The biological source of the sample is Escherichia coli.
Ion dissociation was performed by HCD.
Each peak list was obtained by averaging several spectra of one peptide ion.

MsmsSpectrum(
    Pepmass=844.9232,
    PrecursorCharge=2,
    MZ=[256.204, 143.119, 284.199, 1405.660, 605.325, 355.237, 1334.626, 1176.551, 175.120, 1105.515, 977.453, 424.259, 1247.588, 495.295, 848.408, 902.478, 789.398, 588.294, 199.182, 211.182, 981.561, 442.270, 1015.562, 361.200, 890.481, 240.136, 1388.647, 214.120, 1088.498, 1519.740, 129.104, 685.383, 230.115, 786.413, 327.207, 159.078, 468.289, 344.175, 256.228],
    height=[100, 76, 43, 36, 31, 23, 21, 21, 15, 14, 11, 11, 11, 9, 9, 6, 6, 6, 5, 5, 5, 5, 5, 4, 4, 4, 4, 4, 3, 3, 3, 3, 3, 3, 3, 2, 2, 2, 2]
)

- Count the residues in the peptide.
  The peptide has 14 residues.

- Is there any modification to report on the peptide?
  Yes, it carries carbamidomethylation on the N-terminus.

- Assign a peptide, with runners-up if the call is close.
  (cam)-LLASAAQENEPFWR
Confidence: 99%

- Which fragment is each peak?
  a(1) at 143.119, internal AS at 159.078, y(1) at 175.120, internal ASA at 230.115, a(2) at 256.204, b(2) at 284.199, y(2)-NH3 at 344.175, b(3) at 355.237, y(2) at 361.200, b(4)-H2O at 424.259, b(4) at 442.270, b(5)-H2O at 495.295, y(4)-NH3 at 588.294, y(4) at 605.325, y(6) at 848.408, y(7) at 977.453, y(8)-NH3 at 1088.498, y(8) at 1105.515, y(9) at 1176.551, y(10) at 1247.588, y(11) at 1334.626, y(12) at 1405.660